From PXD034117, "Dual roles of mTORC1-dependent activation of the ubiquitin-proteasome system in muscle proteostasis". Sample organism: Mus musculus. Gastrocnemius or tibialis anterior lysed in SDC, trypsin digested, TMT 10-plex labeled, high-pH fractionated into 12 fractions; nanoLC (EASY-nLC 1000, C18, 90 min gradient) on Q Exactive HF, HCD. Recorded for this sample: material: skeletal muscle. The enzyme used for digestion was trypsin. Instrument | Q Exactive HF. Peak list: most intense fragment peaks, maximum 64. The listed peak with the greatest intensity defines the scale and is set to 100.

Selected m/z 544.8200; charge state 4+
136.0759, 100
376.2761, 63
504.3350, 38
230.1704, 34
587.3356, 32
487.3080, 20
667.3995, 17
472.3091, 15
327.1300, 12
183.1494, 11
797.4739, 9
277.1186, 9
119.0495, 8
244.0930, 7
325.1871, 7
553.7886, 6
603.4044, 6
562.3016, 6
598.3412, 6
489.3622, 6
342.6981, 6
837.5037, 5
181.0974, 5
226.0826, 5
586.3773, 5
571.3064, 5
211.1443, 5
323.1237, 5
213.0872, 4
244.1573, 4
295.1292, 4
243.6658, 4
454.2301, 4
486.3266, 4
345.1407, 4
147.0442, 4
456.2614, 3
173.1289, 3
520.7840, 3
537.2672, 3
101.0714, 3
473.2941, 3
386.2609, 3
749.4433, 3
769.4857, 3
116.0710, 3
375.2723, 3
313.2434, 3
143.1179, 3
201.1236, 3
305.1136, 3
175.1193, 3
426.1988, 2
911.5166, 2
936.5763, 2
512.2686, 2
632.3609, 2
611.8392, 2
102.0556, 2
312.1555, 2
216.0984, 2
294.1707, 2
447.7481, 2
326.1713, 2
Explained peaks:
- Q immonium, 101.0714
- E immonium, 102.0556
- Y immonium, 136.0759
- internal TV-CO, 173.1289
- internal PL-CO, 183.1494
- internal TV, 201.1236
- internal PL, 211.1443
- internal DP, 213.0872
- internal NE-CO, 216.0984
- internal NE-H2O, 226.0826
- cleaved tag, 230.1704
- internal NE, 244.0930
- y2-NH3²⁺, 244.1573
- b3²⁺, 294.1707
- internal PLN, 325.1871
- internal DPL, 326.1713
- internal NET-H2O, 327.1300
- b4²⁺, 342.6981
- internal NET, 345.1407
- y1, 376.2761
- b6-NH3²⁺, 447.7481
- internal PLNE, 454.2301
- b6²⁺, 456.2614
- b2, 472.3091
- internal K[TMT6plex]D, 473.2941
- y2-H2O, 486.3266
- y2-NH3, 487.3080
- y2, 504.3350
- b7-NH3²⁺, 512.2686
- b7²⁺, 520.7840
- b8-H2O²⁺, 562.3016
- b8²⁺, 571.3064
- b3, 587.3356
- b9-H2O²⁺, 611.8392
- y3, 667.3995
- b5, 797.4739
- y5, 837.5037
- b6, 911.5166
- y6, 936.5763
Best match: NK[TMT6plex]DPLNETVVGLYQK[TMT6plex], probability 99%
Modified residues: a TMT 6/10/11-plex tag on K2 and a TMT 6/10/11-plex tag on K15 | Chemical formula: C92[13C]8H164N22[15N]2O29 | Error: +9.4 ppm | Backbone bonds with an ion: 12 of 14 | Neutral mass: 2175.251 Da